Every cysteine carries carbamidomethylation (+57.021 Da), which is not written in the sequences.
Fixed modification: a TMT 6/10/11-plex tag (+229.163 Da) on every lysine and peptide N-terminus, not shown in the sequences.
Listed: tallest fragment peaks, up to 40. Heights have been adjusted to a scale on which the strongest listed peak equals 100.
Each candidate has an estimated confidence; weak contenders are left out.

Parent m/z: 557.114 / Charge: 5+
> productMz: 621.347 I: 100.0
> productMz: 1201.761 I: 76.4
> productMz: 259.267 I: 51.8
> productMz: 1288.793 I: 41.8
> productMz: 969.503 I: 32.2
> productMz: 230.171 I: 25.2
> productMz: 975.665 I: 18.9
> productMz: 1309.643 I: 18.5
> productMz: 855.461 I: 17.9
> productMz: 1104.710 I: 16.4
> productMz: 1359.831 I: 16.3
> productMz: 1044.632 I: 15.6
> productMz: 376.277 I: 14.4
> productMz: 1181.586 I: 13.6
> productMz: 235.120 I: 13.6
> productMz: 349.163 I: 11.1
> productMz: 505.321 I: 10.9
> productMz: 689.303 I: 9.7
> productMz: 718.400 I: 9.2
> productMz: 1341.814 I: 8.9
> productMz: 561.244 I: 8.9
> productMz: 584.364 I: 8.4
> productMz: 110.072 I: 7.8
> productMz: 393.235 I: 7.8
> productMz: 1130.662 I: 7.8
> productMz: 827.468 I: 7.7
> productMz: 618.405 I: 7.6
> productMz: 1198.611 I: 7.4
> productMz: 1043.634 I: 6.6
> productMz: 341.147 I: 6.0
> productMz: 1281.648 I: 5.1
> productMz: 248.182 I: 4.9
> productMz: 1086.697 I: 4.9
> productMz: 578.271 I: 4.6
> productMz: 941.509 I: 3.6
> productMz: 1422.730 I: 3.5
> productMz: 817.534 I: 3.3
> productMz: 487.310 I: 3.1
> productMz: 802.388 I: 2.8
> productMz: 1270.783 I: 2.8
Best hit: YIDPHNPDQLASPEKLEK
Confidence: firm, 99%
Alternative assignments: none close
Modified residues: only the fixed ones; Chemical formula: C117[13C]12H204N27[15N]3O37; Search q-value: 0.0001; Protein match: Leucine--tRNA ligase (leuS, P36430); Measured neutral mass: 2780.534 Da; Residues the ladder does not order: I2-D3, P7-D8
Peak labels: 110.072 imm(H), 230.171 tag ion, 235.120 internal PH, 341.147 internal PDQ, 349.163 internal PHN, 376.277 y1, 393.235 b1, 487.310 y2-H2O, 505.321 y2, 561.244 internal PHNPD, 584.364 internal PEK, 618.405 y3, 621.347 b3, 689.303 internal PHNPDQ, 718.400 b4, 827.468 a5, 855.461 b5, 941.509 a6, 969.503 b6, 975.665 y4, 1086.697 y5-H2O, 1104.710 y5, 1181.586 b8, 1201.761 y6, 1270.783 y7-H2O, 1281.648 a9, 1288.793 y7, 1309.643 b9, 1341.814 y8-H2O, 1359.831 y8, 1422.730 b10

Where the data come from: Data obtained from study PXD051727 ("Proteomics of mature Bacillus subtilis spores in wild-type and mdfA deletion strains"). The sample was obtained from Bacillus subtilis PY79. Experimental condition: strain: PY79; material: mature spores; extract: high pH reversed-phase peptide fraction; fraction: 4. Digestion of the proteins employed trypsin. The data come from Orbitrap Fusion.